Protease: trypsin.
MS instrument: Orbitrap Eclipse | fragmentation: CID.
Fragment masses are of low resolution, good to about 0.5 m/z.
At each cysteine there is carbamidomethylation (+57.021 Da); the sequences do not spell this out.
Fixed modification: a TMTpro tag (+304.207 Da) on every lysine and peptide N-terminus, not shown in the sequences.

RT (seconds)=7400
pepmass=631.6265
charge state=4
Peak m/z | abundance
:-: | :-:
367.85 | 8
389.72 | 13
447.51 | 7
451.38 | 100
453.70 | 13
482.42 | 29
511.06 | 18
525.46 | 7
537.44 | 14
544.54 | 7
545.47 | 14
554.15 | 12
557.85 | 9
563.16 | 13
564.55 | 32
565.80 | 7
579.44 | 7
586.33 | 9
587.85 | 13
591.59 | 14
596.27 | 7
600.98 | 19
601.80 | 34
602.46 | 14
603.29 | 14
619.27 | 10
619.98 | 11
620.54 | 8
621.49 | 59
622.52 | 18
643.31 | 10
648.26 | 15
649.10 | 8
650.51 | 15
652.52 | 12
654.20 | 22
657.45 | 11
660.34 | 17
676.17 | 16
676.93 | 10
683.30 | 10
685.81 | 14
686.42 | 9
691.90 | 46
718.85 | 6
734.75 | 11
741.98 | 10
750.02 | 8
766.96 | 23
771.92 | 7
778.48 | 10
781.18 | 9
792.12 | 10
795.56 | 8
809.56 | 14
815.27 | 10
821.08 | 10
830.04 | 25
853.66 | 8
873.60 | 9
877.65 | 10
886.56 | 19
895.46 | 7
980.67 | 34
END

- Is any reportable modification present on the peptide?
  No modifications to list.

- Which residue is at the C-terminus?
  That is lysine (K).

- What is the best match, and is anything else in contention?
  TMIQQGGSIVNVGSIIGLK
Certainty: very strong
Lower-ranked matches: n/a

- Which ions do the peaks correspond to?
  451.38: y1, 564.55: y2, 621.49: y3, 734.75: y4, 652.52: y10++, 781.18: y13++, 809.56: y14++, 873.60: y15++, 537.44: b2, 650.51: b3, 778.48: b4, 766.96: b12++, 795.56: b13++, 895.46: b15++, 980.67: b17++, 601.80: b9-H2O++

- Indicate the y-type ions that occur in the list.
  y1, y2, y3, y4, y10, y13, y14 and y15.

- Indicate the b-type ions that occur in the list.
  b2, b3, b4, b12, b13, b15 and b17.

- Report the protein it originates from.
  3-oxoacyl-[acyl-carrier-protein] reductase (Cbr4, Q91VT4), residues 121 to 139.

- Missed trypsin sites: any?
  There are none.